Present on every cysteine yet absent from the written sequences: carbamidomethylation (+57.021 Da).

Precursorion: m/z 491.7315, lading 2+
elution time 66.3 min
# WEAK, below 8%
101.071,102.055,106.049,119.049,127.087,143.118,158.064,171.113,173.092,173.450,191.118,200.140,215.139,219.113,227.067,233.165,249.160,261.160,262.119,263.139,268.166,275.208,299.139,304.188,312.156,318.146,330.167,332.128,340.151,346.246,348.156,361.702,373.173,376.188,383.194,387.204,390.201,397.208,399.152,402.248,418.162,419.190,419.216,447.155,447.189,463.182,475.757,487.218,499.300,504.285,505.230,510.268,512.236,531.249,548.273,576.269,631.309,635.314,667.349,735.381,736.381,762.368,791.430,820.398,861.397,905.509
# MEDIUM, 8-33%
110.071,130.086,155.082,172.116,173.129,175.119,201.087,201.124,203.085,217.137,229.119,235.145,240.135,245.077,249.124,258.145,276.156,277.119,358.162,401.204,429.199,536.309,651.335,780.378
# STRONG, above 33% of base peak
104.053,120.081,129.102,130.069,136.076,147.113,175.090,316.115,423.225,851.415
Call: MAEDIFEK (very strong, 99%)
Elemental formula: C43H67N9O15S
Calculated monoisotopic mass: 981.4477 Da
Protein match: Transcriptional regulator, LysR family (HMPREF0397_1536, D5REA1)
Protein positions: 74-81
Stretches of unproven order: none
Peaks accounted for:
104.053 → Imm-M
175.090 → a2
423.225 → y3
120.081 → Imm-F
316.115 → int(AED)
129.102 → y1-H2O
851.415 → y7
147.113 → y1
276.156 → y2
258.145 → y2-H2O
780.378 → y6
536.309 → y4
203.085 → b2
245.077 → int(ED)
130.086 → y1-NH3
651.335 → y5
277.119 → int(FE)
358.162 → int(EDI)
201.124 → int(DI-CO)
429.199 → int(AEDI)
249.124 → int(FE-CO)
201.087 → int(AE)
229.119 → int(DI)
762.368 → y6-H2O
261.160 → int(IF)
102.055 → Imm-E
390.201 → int(IFE)
376.188 → int(DIF)
173.092 → int(AE-CO)
505.230 → int(EDIF)
340.151 → int(EDI-H2O)
227.067 → int(ED-H2O)
233.165 → int(IF-CO)
332.128 → b3
447.155 → b4

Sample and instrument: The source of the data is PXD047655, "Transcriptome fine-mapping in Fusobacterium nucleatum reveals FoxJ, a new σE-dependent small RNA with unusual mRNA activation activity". organism=Fusobacterium nucleatum subsp. nucleatum ATCC 23726. Recorded for this sample: strain: ATCC 23726; material: cells; genome: NZ_CP028109.1. Digest: trypsin. Tandem mass spectra were obtained on Orbitrap Fusion by means of HCD fragmentation.